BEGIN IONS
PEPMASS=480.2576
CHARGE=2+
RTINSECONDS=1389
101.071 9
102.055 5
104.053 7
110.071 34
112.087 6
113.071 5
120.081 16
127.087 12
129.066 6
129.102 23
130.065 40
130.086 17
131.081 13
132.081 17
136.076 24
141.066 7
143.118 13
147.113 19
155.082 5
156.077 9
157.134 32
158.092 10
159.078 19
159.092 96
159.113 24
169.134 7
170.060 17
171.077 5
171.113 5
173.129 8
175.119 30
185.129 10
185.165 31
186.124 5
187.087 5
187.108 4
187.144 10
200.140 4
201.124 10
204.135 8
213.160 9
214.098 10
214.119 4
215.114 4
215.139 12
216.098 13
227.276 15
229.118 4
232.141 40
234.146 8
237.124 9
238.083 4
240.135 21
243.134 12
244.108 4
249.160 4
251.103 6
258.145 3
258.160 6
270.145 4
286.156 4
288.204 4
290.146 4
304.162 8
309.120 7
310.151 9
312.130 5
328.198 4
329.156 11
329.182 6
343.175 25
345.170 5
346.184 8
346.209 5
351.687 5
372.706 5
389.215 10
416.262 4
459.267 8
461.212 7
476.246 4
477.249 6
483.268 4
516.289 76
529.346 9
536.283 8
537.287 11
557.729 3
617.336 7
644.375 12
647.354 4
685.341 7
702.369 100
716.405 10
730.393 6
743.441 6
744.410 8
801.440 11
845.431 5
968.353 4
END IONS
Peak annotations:
- y1+, 175.12
- y2+, 232.14
- y3+, 346.18
- y4+, 459.27
- y5+, 516.29
- y6+, 702.37
- y6++, 351.69
- y7+, 801.44
- b2+, 159.08
- b3+, 258.15
- y1-NH3+, 158.09
- y2-NH3+, 215.11
- y3-NH3+, 329.16
- y6-NH3+, 685.34
- y6-NH3++, 343.18
- b2-H2O+, 141.07
- b3-H2O+, 240.14
- a2+, 131.08
- imm. R-NH3, 112.09
- imm. W, 159.09
ID: ASVWGINGR (confident)
Bonds covered: 7 of 8
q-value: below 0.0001
Precursor neutral mass: 958.501 Da
Order not fixed by the main ion series: A1-S2

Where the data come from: Digestion was done with trypsin. Fragmented by HCD.